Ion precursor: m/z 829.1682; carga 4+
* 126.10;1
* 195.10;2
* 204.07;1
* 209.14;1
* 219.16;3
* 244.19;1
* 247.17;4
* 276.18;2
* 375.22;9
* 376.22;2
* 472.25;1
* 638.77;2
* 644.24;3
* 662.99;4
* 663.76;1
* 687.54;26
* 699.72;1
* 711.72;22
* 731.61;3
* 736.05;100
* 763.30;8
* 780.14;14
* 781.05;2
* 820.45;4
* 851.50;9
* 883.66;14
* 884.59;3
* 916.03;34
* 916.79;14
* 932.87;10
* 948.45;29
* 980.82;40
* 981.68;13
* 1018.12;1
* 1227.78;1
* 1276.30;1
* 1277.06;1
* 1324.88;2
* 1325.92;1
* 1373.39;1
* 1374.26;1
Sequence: VFQPPPPPPAPSGDGATEKERGPGGQQPPQHR
Confidence: probable, 90%
Not ruled out: none
Modifications: none
Calculated monoisotopic mass: 3312.6388 Da
Bonds covered: 7 of 31
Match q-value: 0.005
Assigned peaks:
  219.16 a2
  247.17 b2
  375.22 b3
  376.22 b3 M+1
  644.24 y18^3+
  763.30 b7
  883.66 y26^3+
  916.03 y27^3+
  948.45 y28^3+
  980.82 y29^3+

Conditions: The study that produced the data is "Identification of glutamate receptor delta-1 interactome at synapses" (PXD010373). Organism of origin: Mus musculus. The digest was prepared with trypsin. Spectra were recorded on Orbitrap Fusion Lumos using HCD fragmentation. Fragments were measured at unit resolution, so match them within 0.5 m/z.